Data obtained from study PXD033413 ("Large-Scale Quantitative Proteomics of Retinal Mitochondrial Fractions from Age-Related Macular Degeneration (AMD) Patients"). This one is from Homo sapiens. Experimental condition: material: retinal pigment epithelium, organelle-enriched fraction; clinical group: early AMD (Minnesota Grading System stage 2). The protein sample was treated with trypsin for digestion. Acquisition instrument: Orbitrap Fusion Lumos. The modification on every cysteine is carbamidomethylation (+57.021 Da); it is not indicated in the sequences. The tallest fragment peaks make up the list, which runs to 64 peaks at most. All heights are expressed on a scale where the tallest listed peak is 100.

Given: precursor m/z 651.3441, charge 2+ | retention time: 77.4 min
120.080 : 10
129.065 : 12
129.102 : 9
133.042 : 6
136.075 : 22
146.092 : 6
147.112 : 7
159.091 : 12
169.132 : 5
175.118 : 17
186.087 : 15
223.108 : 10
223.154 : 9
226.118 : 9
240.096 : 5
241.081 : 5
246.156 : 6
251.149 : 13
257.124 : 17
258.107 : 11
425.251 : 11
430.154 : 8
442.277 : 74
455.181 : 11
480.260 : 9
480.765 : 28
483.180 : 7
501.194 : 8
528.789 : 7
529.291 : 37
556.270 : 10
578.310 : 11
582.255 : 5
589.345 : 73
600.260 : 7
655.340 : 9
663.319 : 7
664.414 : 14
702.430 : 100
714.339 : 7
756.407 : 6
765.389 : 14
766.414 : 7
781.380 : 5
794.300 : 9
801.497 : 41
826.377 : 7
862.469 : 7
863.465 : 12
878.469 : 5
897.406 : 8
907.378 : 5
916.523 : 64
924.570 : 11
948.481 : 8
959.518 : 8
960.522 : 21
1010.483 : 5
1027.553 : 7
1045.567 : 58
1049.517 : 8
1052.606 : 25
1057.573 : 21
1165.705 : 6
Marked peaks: y1 (175.118), y2 (246.156), y4 (442.277), y5 (589.345), y6 (702.430), y7 (801.497), y8 (916.523), y9 (1045.567), b2 (129.065), b3 (257.124), b5 (501.194), b6 (600.260), y4-NH3 (425.251), y9-H2O (1027.553), y10-H2O^2 (578.310), b3-NH3 (240.096), b5-H2O (483.180), b6-H2O (582.255), int. GQ (186.087), int. QE (258.107), int. GQED (430.154), immonium F (120.080)
Assignment: AGQEDVLFPVAR
Certainty: confident
Modifications: none
Formula: C58H92N16O18
Calculated mass: 1300.6776 Da
Mass error: -3.0 ppm
Cleavages seen: 9 of 11
Protein match: Alanine--tRNA ligase, mitochondrial (AARS2, Q5JTZ9)
Residues: 581-592
Protein's organism: Homo sapiens
Stretches of unproven order: A1-G2, P9-V10